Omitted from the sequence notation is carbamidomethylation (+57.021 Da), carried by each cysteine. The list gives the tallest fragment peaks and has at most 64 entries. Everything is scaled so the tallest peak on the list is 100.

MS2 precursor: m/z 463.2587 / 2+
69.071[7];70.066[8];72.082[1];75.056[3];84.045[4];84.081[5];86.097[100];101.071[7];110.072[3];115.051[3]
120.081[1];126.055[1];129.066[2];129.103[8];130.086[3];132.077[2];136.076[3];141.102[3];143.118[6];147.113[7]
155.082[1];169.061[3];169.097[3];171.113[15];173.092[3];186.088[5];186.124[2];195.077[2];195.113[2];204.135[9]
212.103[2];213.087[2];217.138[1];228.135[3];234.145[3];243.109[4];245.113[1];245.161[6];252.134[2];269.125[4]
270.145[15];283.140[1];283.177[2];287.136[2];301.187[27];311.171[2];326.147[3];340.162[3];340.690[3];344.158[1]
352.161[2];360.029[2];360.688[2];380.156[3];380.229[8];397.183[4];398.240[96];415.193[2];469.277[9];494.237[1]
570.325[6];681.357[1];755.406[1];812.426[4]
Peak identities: 147.113: y1 +K | 204.135: y2 +G | 301.187: y3 +P | 398.240: y4 +P | 469.277: y5 +A | 570.325: y6 +T | 755.406: y8 +GQ | 812.426: y9 +G | 171.113: b2 +IG | 228.135: b3 +G | 129.103: y1-H2O | 130.086: y1-NH3 | 186.124: y2-H2O | 283.177: y3-H2O | 380.229: y4-H2O | 681.357: y7-NH3 | 340.690: y7-H2O++ | 143.118: a2 | 115.051: int GG | 141.102: int AP-CO | 155.082: int PG | 169.097: int AP | 173.092: int TA | 186.088: int GQ | 195.113: int PP | 243.109: int GGQ | 252.134: int PPG | 269.125: int GQT-H2O | 270.145: int TAP | 287.136: int GQT | 344.158: int GGQT | 70.066: imm(P) | 84.045: imm(Q-NH3) | 84.081: imm(K-NH3) | 86.097: imm(L/I) | 101.071: imm(Q)
Assignment: IGGQTAPPGK
Chance of being right: 0.99
Formula: C40H68N12O13 | Monoisotopic mass: 924.5029 Da | Share of listed intensity explained: 85% | Bonds covered: 9 of 9 | Precursor neutral mass: 924.503 Da | Termini: one end was not made by the enzyme | Order not fixed by the main ion series: none

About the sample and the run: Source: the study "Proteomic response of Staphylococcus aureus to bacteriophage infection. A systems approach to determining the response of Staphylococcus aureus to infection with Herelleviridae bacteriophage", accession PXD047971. Organism of origin: Staphylococcus aureus. The study asks how a phage-resistant clinical Staphylococcus aureus strain of sequence type 239 responds to infection with a Herelleviridae phage. Exponential cultures were either infected with phage vB_SauM-515A1 at MOI 10 or left uninfected for 30 min, in three biological replicates, and analysed by proteomics alongside transcriptomics. Sample details: strain: SA191REV (sequence type 239); material: cells; medium: LB. Digestion enzyme: trypsin. The instrument was Q Exactive HF.